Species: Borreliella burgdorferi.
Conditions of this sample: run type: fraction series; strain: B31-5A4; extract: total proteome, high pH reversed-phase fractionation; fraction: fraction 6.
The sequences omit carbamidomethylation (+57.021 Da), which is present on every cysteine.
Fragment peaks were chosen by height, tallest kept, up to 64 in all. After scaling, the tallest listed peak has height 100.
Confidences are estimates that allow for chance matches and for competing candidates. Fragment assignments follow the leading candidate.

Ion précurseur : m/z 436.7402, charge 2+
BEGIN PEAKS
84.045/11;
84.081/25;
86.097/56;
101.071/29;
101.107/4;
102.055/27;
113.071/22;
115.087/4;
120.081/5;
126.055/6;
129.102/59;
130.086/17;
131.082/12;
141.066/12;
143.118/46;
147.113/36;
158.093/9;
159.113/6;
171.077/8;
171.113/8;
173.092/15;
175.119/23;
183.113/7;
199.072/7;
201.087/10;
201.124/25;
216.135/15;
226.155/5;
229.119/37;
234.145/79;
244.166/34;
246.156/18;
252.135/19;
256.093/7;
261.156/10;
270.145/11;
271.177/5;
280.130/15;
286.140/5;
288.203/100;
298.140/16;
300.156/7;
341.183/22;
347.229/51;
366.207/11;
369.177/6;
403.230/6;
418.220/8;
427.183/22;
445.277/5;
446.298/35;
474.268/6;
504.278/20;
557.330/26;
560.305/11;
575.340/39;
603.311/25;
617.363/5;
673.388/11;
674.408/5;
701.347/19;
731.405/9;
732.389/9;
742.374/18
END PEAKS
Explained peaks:
147.113 y1 +K
234.145 y2 +S
347.229 y3 +L
446.298 y4 +V
575.340 y5 +E
674.408 y6 +V
199.072 b2 +[Glu->pyro-Glu]-ES
298.140 b3 +V
427.183 b4 +E
129.102 y1-H2O
130.086 y1-NH3
216.135 y2-H2O
557.330 y5-H2O
280.130 b3-H2O
84.045 a1
171.077 a2
270.145 a3
84.081 immonium K-NH3
86.097 immonium L/I
101.107 immonium K
102.055 immonium E
Peptide: [Glu->pyro-Glu]-ESVEVLSK
Match probability: 99%
Modified residues: cyclisation to pyroglutamate on the N-terminus
Molecular formula: C38H65N9O14
Mass error: +0.9 ppm
Intensity explained: 45%
Backbone bonds with an ion: 6 of 7
Order taken from the database: E1-S2